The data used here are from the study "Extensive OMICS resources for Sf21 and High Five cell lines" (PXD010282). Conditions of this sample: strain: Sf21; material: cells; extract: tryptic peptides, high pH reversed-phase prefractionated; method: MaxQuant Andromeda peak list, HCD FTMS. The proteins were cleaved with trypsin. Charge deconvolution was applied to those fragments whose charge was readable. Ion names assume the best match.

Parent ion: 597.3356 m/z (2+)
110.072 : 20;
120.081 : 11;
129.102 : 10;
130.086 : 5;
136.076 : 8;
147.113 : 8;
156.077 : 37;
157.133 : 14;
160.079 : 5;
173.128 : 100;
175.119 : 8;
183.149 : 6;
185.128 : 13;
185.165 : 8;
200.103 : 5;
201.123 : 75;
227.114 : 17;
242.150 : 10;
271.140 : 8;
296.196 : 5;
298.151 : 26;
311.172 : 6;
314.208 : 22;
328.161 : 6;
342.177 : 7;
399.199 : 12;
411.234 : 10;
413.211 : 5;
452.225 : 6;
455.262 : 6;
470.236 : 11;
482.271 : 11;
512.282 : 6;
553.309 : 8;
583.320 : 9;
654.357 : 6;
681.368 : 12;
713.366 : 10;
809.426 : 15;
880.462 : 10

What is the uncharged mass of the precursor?
1192.657 Da, found by subtracting 1.00728 from the m/z and multiplying the difference by 2.

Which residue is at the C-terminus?
H, that is, histidine.

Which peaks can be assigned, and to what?
  156.077 y1
  227.114 y2
  298.151 y3
  411.234 y4
  482.271 y5
  553.309 y6
  681.368 y8
  809.426 y10
  880.462 y11
  201.123 b2
  314.208 b3
  296.196 b3-H2O
  173.128 a2
  157.133 internal LA-CO
  185.128 internal LA
  200.103 internal AGA
  242.150 internal LAG
  271.140 internal AGAA
  110.072 immonium H

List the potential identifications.
SILAGAGAAAIAAH
Confidence: 0.99

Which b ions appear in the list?
b2 and b3.

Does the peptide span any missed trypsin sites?
Zero missed sites.

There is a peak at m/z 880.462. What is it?
Identity of m/z 880.462: y11 - the last 11 residues (AGAGAAAIAAH), charge 1+.

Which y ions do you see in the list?
y1, y2, y3, y4, y5, y6, y8, y10 and y11.